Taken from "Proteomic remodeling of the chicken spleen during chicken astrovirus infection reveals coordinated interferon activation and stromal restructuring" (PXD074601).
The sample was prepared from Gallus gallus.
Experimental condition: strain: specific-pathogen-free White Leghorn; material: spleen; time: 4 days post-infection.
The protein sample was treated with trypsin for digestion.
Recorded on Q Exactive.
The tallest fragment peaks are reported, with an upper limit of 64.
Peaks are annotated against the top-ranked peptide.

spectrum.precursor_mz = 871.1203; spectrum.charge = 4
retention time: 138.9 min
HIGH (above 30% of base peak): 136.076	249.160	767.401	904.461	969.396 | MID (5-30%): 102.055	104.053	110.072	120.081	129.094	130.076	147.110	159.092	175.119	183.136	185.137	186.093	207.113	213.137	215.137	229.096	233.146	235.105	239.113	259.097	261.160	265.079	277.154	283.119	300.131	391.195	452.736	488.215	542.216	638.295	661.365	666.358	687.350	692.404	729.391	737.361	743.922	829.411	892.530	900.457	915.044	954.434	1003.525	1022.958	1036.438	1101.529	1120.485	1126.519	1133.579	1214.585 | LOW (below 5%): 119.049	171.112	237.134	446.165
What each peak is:
mz,ion
175.119,y1
666.358,y6
767.401,y7
904.461,y8
452.736,y8^2+
1003.525,y9
829.411,y15^2+
954.434,y17^2+
1022.958,y18^2+
915.044,y24^3+
969.396,y25^3+
277.154,b2
391.195,b3
488.215,b4-NH3
249.160,a2
171.112,int VA
207.113,int AY-CO
235.105,int AY
237.134,int VH
239.113,int HT
300.131,int NNA
102.055,immonium E
110.072,immonium H
120.081,immonium F
136.076,immonium Y
Interpretation: YLNNAYAC[+45.9877]DEFSHTC[+45.9877]PADEEIVHTYASVAR [90%]
Observed mass: 3480.452 Da
Stretches of unproven order: Y1-L2, N4-A5, A7-S12, T14-C15, P16-I21, Y25-A29